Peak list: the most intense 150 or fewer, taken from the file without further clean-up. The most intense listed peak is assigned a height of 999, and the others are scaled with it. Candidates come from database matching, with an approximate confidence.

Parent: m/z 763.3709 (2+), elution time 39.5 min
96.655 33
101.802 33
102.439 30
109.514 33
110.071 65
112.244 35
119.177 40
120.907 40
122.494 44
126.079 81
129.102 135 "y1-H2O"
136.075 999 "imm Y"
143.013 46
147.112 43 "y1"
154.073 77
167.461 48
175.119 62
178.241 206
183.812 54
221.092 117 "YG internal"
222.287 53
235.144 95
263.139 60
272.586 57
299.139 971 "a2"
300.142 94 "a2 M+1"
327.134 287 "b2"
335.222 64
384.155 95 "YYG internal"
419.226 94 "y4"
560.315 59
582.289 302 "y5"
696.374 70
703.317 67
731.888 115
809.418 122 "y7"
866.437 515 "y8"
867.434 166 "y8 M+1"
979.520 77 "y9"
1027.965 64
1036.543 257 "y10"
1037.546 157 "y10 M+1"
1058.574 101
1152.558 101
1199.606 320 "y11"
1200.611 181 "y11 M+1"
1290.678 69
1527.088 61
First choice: YYYGLGNIYGNTK (secure)
Mods: none
Formula: C72H100N16O21
Theoretical neutral mass: 1524.7249 Da
Backbone bonds with an ion: 8 of 12
Observed mass: 1524.727 Da

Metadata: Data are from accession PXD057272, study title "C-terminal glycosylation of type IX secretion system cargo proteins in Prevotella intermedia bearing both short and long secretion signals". The sample was prepared from Prevotella intermedia ATCC 25611 = DSM 20706. Protein cleavage by trypsin. What were the spectra measured on? Orbitrap Fusion Lumos.